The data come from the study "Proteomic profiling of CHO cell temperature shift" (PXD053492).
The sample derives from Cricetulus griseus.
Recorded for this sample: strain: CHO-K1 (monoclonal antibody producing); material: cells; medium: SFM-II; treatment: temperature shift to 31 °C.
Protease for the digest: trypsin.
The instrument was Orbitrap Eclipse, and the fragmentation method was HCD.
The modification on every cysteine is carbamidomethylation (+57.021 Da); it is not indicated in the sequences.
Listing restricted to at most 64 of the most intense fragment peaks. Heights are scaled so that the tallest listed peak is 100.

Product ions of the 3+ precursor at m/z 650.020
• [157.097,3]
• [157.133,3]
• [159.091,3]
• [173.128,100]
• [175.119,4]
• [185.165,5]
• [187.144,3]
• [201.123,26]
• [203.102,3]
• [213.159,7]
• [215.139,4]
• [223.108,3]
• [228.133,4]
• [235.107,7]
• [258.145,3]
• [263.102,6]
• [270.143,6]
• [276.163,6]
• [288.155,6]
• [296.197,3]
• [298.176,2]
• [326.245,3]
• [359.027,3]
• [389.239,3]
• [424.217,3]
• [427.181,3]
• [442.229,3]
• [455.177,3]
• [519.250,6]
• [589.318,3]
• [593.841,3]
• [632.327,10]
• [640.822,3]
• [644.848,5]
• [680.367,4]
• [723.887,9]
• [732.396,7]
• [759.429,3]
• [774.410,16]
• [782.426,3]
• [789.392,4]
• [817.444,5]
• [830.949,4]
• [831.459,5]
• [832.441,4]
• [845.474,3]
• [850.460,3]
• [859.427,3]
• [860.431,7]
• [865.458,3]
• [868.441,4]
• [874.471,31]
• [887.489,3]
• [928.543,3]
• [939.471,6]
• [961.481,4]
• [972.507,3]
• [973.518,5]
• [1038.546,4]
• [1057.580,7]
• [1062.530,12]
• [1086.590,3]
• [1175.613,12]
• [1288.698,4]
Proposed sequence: SISLTSALLTEKDAELEK, probability 0.99
Chemical formula: C84H146N20O32 | Theoretical neutral mass: 1947.0412 Da | Share of listed intensity explained: 60% | Backbone bonds with an ion: 12 of 17
Identified fragments: 173.128 -> a_2 | 187.144 -> int(LT-28) | 201.123 -> b_2 | 215.139 -> int(LT) | 258.145 -> y_2-18 | 270.143 -> b_3-18 | 288.155 -> b_3 | 389.239 -> y_3 | 589.318 -> b_6 | 644.848 -> y_11^2+ | 680.367 -> b_13^2+ | 723.887 -> y_13^2+ | 774.410 -> y_14^2+ | 830.949 -> y_15^2+ | 832.441 -> y_7 | 865.458 -> y_16-18^2+ | 874.471 -> y_16^2+ | 961.481 -> y_8 | 1062.530 -> y_9 | 1175.613 -> y_10 | 1288.698 -> y_11